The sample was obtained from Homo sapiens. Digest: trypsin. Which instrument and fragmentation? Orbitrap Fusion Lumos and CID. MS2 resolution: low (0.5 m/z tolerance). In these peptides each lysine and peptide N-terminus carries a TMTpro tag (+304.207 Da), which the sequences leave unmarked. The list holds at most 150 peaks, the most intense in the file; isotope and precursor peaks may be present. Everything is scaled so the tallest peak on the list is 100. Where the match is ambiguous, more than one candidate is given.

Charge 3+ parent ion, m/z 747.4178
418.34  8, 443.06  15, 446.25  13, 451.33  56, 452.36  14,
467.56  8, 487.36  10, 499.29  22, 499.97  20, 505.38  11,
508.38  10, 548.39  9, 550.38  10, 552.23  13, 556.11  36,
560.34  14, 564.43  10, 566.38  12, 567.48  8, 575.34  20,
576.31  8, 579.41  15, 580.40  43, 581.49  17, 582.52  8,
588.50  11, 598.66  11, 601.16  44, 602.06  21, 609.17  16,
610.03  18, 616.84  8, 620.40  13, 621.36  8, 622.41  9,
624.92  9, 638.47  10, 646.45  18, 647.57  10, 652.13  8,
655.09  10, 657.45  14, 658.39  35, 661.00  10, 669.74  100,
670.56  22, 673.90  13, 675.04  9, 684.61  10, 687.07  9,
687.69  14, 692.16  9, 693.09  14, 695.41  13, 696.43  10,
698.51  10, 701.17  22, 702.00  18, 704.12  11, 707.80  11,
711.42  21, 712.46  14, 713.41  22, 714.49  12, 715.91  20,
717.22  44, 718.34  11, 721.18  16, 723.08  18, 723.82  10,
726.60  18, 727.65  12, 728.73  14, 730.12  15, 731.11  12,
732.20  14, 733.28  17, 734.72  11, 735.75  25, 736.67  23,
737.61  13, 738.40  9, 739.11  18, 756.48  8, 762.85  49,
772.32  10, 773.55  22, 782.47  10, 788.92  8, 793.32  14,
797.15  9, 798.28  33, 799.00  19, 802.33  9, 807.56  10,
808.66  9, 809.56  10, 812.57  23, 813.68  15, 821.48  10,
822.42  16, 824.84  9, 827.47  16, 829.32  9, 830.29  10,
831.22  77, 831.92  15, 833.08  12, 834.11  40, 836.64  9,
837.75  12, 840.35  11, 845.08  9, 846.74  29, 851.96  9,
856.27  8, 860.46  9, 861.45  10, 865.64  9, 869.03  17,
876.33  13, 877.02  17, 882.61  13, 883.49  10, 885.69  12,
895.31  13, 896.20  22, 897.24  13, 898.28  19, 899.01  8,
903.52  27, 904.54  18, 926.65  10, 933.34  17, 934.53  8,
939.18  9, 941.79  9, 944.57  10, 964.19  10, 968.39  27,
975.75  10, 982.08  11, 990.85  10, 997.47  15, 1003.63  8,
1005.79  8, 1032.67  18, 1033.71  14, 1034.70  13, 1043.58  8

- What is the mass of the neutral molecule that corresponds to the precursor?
  Multiplying (m/z − 1.00728) by 3 gives a neutral mass of 2239.232 Da.

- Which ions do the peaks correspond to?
  446.25 y4, 556.11 b9^2, 575.34 y5, 576.31 y5 13C, 646.45 y6, 647.57 y6 13C, 669.74 b11^2, 717.22 y7, 718.34 y7 13C, 762.85 b12^2, 798.28 b13^2, 903.52 y8, 997.47 b8

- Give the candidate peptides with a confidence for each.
  AGPGPEALLQVWAAESALR 0.99

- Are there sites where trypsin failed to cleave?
  Zero.

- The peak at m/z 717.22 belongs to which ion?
  m/z 717.22 is identified as y7, representing the last 7 residues (AAESALR), charge 1+.

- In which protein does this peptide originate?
  RCC1 domain-containing protein 1 (RCCD1, A6NED2), residues 88 to 106.

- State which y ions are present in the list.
  y4, y5, y6, y7 and y8.